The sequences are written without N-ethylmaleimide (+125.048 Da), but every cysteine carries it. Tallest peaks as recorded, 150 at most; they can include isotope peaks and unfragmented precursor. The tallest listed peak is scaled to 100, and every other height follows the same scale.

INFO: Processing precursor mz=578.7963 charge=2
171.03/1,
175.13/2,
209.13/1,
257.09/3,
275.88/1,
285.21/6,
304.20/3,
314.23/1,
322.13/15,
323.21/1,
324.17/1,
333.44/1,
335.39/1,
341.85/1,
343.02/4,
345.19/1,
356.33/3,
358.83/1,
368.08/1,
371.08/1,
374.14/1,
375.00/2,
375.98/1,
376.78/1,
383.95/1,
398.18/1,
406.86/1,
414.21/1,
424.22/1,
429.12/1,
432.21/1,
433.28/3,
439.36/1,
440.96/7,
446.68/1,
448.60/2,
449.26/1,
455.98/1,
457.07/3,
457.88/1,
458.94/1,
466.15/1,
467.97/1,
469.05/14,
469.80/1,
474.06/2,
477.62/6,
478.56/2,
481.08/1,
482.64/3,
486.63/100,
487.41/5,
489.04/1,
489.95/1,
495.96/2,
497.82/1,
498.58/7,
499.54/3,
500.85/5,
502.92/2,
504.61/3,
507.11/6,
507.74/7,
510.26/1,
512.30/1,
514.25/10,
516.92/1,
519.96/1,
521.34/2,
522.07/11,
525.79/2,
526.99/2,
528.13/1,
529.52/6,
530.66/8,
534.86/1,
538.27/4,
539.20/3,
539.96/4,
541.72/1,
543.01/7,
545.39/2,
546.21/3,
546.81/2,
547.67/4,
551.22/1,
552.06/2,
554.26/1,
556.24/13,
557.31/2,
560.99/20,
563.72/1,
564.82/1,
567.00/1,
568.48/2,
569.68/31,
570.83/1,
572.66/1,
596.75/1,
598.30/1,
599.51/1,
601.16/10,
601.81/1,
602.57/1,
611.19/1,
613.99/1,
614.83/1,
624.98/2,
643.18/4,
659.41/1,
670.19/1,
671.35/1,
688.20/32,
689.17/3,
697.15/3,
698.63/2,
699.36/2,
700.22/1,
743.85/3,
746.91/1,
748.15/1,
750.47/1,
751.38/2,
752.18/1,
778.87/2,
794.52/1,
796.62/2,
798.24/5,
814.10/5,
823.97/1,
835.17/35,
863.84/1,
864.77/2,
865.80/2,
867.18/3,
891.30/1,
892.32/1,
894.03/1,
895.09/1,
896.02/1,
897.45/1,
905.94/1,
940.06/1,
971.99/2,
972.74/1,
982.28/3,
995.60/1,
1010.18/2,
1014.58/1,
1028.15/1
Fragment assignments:
y3 +PAR 343.02
y4 +N 457.07
y5 +G 514.25
y6 +S 601.16
y7 +S 688.20
y8 +F 835.17
y9++ +H 486.63
y10++ +A 522.07
b3 +IAH 322.13
b4 +F 469.05
b5 +S 556.24
b6 +S 643.18
b10 982.28
b3-H2O 304.20
b5-H2O 538.27
precursor-H2O++ 569.68
b5 13C 557.31
y7 13C 689.17
Leading candidate: IAHFSSGNPAR (prob. 99%)
Modifications: none; Molecular formula: C50H77N17O15; Calculated monoisotopic mass: 1155.5785 Da; Precursor mass error: -0.4 ppm; Bonds covered: 9 of 10; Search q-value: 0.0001; Residues the ladder does not order: P9-A10

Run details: Cleavage enzyme: trypsin. The fragmentation method was CID, and the measurements were made on Orbitrap Fusion Lumos. MS2 resolution: low (0.5 m/z tolerance).